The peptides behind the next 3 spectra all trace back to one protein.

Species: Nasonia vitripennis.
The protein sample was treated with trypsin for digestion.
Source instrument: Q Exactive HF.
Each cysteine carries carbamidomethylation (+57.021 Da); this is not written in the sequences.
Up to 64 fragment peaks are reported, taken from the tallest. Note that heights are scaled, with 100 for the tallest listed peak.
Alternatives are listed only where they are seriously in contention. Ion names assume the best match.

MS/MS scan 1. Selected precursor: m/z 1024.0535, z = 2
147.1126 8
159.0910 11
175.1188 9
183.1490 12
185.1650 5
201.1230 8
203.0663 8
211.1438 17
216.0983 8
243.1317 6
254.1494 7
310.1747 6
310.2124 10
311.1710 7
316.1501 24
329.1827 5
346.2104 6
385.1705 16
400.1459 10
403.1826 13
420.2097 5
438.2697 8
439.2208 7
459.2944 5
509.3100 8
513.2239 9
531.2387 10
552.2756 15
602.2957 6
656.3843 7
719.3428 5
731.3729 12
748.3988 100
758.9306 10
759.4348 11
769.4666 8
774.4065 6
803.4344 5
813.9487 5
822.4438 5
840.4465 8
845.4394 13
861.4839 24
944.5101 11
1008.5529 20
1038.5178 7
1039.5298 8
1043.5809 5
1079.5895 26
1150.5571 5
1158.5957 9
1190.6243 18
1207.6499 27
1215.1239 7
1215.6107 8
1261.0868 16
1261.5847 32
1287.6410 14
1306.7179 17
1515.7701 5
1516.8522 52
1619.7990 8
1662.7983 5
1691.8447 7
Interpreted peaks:
* 147.1126 = y1
* 310.1747 = y2
* 552.2756 = y4
* 748.3988 = y6
* 861.4839 = y7
* 1008.5529 = y8
* 1079.5895 = y9
* 1207.6499 = y10
* 1306.7179 = y11
* 1516.8522 = y13
* 758.9306 = y13^2+
* 203.0663 = b2
* 316.1501 = b3
* 403.1826 = b4
* 531.2387 = b5
* 840.4465 = b8
* 731.3729 = y6-NH3
* 1190.6243 = y10-NH3
* 385.1705 = b4-H2O
* 822.4438 = b8-H2O
* 183.1490 = internal PL-CO
* 201.1230 = internal LS
* 211.1438 = internal PL
* 216.0983 = internal SQ
* 310.2124 = internal PLV
* 311.1710 = internal PVN
* 329.1827 = internal LSQ
* 438.2697 = internal QPLV
* 509.3100 = internal PLVQA
* 602.2957 = internal PVNQY
* 759.4348 = y13^2+ 13C
Peptide call: SDLSQPLVQAFLPVNQYK, probable, 90%

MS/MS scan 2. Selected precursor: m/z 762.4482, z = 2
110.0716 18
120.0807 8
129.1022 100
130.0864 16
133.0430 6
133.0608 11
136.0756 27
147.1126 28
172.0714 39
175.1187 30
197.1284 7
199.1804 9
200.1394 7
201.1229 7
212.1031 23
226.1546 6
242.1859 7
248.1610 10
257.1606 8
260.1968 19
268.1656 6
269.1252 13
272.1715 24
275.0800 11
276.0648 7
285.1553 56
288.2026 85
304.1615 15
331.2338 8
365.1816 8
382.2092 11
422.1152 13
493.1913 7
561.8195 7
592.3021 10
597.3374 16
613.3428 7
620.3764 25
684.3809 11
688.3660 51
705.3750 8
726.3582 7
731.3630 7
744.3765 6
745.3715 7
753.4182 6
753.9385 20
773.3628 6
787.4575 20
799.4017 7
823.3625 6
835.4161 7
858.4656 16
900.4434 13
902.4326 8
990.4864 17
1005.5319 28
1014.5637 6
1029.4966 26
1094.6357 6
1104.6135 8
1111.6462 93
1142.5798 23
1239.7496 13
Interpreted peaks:
* 147.1126 = y1
* 260.1968 = y2
* 331.2338 = y3
* 1111.6462 = y11
* 1239.7496 = y12
* 620.3764 = y12^2+
* 172.0714 = b2
* 285.1553 = b3
* 561.8195 = b11^2+
* 597.3374 = b12^2+
* 129.1022 = y1-H2O
* 130.0864 = y1-NH3
* 242.1859 = y2-H2O
* 1104.6135 = b11-H2O
* 257.1606 = a3
* 753.9385 = parent-NH3^2+
* 382.2092 = internal PNIG
Peptide call: NGIKPNIGTLNAALK, confident, 99%
Probably mixed in: CGGM(+15.99)VFAAEQQLAK (2+), giving b3 275.0800, b4 422.1152, y8 858.4656, y9 1005.5319

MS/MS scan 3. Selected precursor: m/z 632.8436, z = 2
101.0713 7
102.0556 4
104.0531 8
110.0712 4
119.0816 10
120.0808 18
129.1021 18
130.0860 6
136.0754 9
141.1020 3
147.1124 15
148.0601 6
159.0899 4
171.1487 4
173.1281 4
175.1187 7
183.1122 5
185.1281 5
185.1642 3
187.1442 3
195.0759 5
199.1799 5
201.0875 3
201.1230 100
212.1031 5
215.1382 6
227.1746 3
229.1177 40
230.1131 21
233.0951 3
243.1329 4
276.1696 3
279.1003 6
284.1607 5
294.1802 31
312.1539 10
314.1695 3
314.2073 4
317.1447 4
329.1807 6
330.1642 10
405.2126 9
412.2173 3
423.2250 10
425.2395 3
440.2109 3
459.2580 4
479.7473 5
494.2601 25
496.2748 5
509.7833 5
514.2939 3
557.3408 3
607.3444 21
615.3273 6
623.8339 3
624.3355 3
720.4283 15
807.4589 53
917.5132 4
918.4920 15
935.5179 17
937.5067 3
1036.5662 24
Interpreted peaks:
* 147.1124 = y1
* 294.1802 = y2
* 423.2250 = y3
* 494.2601 = y4
* 607.3444 = y5
* 720.4283 = y6
* 807.4589 = y7
* 935.5179 = y8
* 1036.5662 = y9
* 229.1177 = b2
* 330.1642 = b3
* 129.1021 = y1-H2O
* 130.0860 = y1-NH3
* 276.1696 = y2-H2O
* 405.2126 = y3-H2O
* 917.5132 = y8-H2O
* 918.4920 = y8-NH3
* 459.2580 = y8-H2O^2+
* 509.7833 = y9-H2O^2+
* 312.1539 = b3-H2O
* 440.2109 = b4-H2O
* 201.1230 = a2
* 623.8339 = parent-H2O^2+
* 185.1281 = internal LA
* 187.1442 = internal LT-CO
* 199.1799 = internal LL-CO
* 201.0875 = internal AE
* 212.1031 = internal TQ-H2O
* 215.1382 = internal LT
* 227.1746 = internal LL
* 230.1131 = internal TQ
* 314.1695 = internal LAE
* 314.2073 = internal SLL
* 317.1447 = internal TQS
* 329.1807 = internal QSL
* 101.0713 = Imm-Q
* 102.0556 = Imm-E
* 120.0808 = Imm-F
* 624.3355 = parent-H2O^2+ 13C
Peptide call: DLTQSLLAEFK, confident, 99%

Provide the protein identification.
Small ribosomal subunit protein mS39 (100121935, A0A7M7LMC5).

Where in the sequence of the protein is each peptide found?
SDLSQPLVQAFLPVNQYK (109-126), NGIKPNIGTLNAALK (292-306), DLTQSLLAEFK (319-329).

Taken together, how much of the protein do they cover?
7% coverage, from 44 of 658 residues.